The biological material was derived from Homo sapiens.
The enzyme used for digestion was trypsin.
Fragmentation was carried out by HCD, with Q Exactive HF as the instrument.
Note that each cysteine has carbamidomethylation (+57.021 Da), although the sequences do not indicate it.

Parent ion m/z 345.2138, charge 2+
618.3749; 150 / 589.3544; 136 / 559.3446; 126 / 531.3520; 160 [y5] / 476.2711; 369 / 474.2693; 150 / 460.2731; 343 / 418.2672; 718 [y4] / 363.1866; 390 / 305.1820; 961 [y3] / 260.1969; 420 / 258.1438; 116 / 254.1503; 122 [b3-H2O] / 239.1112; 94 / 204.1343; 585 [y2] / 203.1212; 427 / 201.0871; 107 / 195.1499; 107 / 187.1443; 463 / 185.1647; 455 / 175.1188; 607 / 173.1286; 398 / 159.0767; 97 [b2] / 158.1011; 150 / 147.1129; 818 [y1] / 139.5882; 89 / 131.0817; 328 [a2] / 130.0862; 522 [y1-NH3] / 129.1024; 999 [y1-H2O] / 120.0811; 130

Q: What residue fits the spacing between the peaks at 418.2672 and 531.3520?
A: The step is 113.0848; leucine or isoleucine (L/I) has residue mass 113.0841 and matches it.

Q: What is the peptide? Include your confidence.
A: ASILTGK (0.99)

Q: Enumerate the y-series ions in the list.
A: y1, y2, y3, y4 and y5.